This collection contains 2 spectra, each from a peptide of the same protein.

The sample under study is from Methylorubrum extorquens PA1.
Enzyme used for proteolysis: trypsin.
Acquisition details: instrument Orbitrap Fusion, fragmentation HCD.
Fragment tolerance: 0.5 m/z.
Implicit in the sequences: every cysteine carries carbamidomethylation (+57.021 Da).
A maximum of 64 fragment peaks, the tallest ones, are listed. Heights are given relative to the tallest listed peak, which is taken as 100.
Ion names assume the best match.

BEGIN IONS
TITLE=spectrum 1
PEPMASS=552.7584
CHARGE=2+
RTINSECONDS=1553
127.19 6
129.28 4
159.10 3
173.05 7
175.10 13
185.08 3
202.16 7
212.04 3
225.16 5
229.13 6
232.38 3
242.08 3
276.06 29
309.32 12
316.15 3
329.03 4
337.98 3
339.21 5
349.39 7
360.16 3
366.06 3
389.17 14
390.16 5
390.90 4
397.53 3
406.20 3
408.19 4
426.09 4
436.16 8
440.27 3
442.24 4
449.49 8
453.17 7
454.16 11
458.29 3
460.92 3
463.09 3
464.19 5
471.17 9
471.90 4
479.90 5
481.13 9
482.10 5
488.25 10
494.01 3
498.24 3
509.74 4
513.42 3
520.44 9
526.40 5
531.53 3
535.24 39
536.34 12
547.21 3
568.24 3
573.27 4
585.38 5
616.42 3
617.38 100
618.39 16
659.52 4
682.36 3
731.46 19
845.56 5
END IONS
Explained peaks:
y5: 617.38
y2: 276.06
y6: 731.46
y5 isotope: 618.39
y3: 389.17
y1: 175.10
y5^2: 309.32
b5: 488.25
b5-17: 471.17
y4: 520.44
b2: 173.05
y7: 845.56
b6: 585.38
b6-17: 568.24
b3-18: 242.08
Ranked matches:
#1 GDSNNPMLTR 0.99

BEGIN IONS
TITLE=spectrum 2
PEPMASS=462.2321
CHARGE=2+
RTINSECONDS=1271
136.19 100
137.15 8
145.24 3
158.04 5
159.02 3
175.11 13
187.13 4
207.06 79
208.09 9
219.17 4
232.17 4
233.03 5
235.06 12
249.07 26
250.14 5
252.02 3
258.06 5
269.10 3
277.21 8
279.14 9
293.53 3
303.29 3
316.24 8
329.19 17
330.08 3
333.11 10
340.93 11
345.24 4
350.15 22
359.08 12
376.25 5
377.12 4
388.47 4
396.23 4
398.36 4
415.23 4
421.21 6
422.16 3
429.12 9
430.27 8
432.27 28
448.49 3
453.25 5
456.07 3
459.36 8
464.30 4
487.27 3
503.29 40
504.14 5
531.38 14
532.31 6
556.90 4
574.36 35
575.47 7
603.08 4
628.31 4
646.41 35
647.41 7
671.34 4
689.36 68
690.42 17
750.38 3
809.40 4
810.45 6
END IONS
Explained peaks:
imm. Y: 136.19
a2: 207.06
y7: 689.36
y5: 503.29
y6: 574.36
y4: 432.27
b3: 350.15
y7 isotope: 690.42
y1: 175.11
b2: 235.06
y3: 333.11
y3-17: 316.24
y6 isotope: 575.47
b4: 421.21
y5 isotope: 504.14
y1-17: 158.04
y2: 232.17
y7-18: 671.34
y4-17: 415.23
Ranked matches:
#1 AYDAAVTGR 0.99

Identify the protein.
Threonine--tRNA ligase (thrS, A0A2N9AS65).

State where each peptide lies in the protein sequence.
AYDAAVTGR (13-21), GDSNNPMLTR (208-217).

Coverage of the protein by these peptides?
19 out of 675 residues (3%).